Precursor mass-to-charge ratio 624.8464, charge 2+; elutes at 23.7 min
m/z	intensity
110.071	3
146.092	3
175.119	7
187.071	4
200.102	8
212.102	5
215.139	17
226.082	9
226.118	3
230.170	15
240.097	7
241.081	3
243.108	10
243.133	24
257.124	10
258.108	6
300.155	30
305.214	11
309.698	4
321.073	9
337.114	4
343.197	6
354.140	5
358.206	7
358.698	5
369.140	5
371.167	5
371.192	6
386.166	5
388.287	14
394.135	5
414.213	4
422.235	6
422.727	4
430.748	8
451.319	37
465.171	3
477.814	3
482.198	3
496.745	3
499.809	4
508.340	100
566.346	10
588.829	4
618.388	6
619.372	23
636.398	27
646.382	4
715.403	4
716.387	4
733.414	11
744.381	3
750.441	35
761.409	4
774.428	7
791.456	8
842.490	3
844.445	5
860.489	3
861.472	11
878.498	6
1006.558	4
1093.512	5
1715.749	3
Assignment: IEGAQNQGK[TMTpro]
Estimated confidence: secure, 99%
Elemental formula: C46[13C]7H90N14[15N]2O18 | Error: -1.0 ppm | Explained intensity: 66% | Backbone bonds with an ion: 7 of 8 | Protein match: Ribosome-binding protein 1 (Rrbp1, Q99PL5) | Order not shown by the fragments: I1-E2
Fragment assignments:
ion	m/z
y1	451.319
y2	508.340
y3	636.398
y4	750.441
y5	878.498
y7	1006.558
b2	243.133
b3	300.155
b4	371.192
y3-H2O	618.388
y3-NH3	619.372
y4-NH3	733.414
y5-NH3	861.472
a2	215.139
a4	343.197
internal EG	187.071
internal AQ	200.102
internal EGA-H2O	240.097
internal QN	243.108
internal GAQ	257.124
internal EGA	258.108
internal QNQ	371.167
internal EGAQ	386.166
intact tag	305.214

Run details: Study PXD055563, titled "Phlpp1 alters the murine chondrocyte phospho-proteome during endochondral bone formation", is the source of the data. Sampled organism(s): Mus musculus. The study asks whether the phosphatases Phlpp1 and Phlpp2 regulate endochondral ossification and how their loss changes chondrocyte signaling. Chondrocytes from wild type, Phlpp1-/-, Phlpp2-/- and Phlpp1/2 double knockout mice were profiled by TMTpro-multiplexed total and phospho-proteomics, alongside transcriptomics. Sample details: material: chondrocytes; extract: total protein (unenriched); fraction: 01. The digesting enzyme was trypsin. The data come from Orbitrap Fusion Lumos.